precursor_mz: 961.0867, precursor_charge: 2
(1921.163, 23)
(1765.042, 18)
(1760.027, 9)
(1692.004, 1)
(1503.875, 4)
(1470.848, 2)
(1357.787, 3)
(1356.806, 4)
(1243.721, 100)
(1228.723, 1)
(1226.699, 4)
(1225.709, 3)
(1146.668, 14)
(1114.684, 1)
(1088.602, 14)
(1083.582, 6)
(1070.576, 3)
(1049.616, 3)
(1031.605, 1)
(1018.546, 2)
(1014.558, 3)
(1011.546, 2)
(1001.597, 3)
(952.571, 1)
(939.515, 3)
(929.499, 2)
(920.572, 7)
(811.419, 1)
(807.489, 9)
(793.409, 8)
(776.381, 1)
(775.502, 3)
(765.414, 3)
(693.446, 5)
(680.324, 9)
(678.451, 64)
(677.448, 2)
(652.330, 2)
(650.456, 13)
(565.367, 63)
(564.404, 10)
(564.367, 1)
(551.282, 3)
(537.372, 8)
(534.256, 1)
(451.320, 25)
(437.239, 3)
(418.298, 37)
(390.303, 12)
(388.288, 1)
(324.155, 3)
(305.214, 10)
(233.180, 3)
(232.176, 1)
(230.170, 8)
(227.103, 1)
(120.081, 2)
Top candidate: [TMTpro]-LFLPPELNEIK[TMTpro]
Match probability: 99%
Calculated monoisotopic mass: 1920.1581 Da
Error: +0.4 ppm
Explained intensity: 82%
Bond coverage: 10 of 10
From protein: m7GpppX diphosphatase (DCPS, A0A9F2KUM8)
Protein positions: 107-117
Measured neutral mass: 1920.159 Da
Annotation: 120.081 is imm. F | 227.103 is internal-PE | 305.214 is cleaved tag | 324.155 is internal-PPE | 390.303 is a1 | 418.298 is b1 | 437.239 is internal-LPPE | 451.320 is y1 | 537.372 is a2 | 551.282 is internal-PPELN | 564.404 is y2 | 565.367 is b2 | 650.456 is a3 | 678.451 is b3 | 680.324 is internal-PPELNE | 693.446 is y3 | 775.502 is b4 | 807.489 is y4 | 920.572 is y5 | 952.571 is parent-NH3^2+ | 1001.597 is b6 | 1031.605 is y6-H2O | 1049.616 is y6 | 1114.684 is b7 | 1146.668 is y7 | 1225.709 is y8-H2O | 1226.699 is y8-NH3 | 1228.723 is b8 | 1243.721 is y8 | 1356.806 is y9 | 1470.848 is b10 | 1503.875 is y10 | 1921.163 is parent

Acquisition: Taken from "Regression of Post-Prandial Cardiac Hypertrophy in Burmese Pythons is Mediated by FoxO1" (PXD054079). Species sampled: Python bivittatus. The enzyme used for digestion was trypsin. For these measurements the instrument was Q Exactive HF-X. Fragment m/z values are singly charged equivalents where a charge could be assigned, and as recorded otherwise.